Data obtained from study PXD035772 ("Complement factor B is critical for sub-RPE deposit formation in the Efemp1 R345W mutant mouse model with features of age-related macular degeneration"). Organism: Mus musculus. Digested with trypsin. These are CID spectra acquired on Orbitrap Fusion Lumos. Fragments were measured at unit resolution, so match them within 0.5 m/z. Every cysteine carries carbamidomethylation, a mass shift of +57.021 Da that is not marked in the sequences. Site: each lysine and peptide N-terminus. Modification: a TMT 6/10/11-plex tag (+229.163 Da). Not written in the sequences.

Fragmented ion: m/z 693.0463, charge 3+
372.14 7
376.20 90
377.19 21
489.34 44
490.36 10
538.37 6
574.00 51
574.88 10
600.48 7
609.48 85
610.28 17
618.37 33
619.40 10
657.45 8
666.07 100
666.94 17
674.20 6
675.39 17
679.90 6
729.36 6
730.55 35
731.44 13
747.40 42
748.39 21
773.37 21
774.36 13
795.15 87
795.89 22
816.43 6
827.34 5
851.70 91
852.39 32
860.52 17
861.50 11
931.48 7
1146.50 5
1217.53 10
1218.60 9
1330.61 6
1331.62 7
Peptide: M(ox)EPAVSSQAAIEELK
Probability: 99%
Competing matches: none close
Calculated monoisotopic mass: 2076.1179 Da; Mass error: -0.4 ppm; Intensity explained: 80%; Cleavages seen: 9 of 14; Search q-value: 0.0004; Protein match: SH3 domain-containing kinase-binding protein 1 (Sh3kbp1, Q8R550); Taxon: Mus musculus; Measured neutral mass: 2076.117 Da
Peak identities:
m/z 376.20: y1
m/z 489.34: y2
m/z 618.37: y3
m/z 747.40: y4
m/z 860.52: y5
m/z 931.48: y6
m/z 674.20: b4
m/z 773.37: b5
m/z 538.37: b8++
m/z 1146.50: b9
m/z 574.00: b9++
m/z 1217.53: b10
m/z 1330.61: b11
m/z 666.07: b11++
m/z 730.55: b12++
m/z 795.15: b13++
m/z 851.70: b14++
m/z 609.48: y9++ or b10++
m/z 490.36: y2 isotope
m/z 619.40: y3 isotope
m/z 748.39: y4 isotope
m/z 774.36: b5 isotope
m/z 861.50: y5 isotope
m/z 1218.60: b10 isotope